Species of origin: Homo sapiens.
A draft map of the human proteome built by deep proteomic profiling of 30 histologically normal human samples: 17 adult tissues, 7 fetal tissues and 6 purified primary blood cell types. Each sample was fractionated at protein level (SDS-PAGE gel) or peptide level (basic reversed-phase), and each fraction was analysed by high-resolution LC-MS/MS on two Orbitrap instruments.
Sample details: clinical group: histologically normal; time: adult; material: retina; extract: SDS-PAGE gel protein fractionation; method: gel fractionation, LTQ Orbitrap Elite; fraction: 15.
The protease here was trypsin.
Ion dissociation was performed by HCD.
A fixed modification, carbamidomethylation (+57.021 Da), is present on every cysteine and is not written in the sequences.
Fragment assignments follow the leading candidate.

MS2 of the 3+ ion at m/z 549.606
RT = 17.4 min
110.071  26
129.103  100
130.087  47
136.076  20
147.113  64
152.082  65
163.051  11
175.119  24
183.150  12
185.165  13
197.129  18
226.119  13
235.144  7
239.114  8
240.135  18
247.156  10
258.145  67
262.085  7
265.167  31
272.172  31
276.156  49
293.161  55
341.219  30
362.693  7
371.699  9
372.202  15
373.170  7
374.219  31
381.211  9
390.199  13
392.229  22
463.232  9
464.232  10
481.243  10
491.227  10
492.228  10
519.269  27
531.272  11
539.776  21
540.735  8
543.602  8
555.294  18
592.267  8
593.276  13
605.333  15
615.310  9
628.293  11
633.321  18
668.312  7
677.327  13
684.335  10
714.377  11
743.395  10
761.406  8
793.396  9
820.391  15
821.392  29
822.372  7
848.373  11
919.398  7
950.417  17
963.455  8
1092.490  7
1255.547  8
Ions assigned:
y1	147.113
y2	276.156
y5	633.321
y6^2	381.211
y10^2	628.293
b2	293.161
b3	392.229
b4	555.294
b5	684.335
y1-H2O	129.103
y1-NH3	130.087
y2-H2O	258.145
y3-H2O	373.170
y5-H2O	615.310
y6-H2O^2	372.202
b3-H2O	374.219
b11-H2O^2	677.327
a1	152.082
a2	265.167
prec-H2O^3	543.602
imm. H	110.071
imm. Y	136.076
Leading candidate: (+42.01)-HLVYESDKNKDEK [99%]
Modifications: acetylation on the N-terminus
Elemental formula: C71H111N19O26
Bonds covered: 8 of 12
From protein: Reticulocalbin-1 (RCN1, Q15293)
Position in protein: 287-299
Protein's organism: Homo sapiens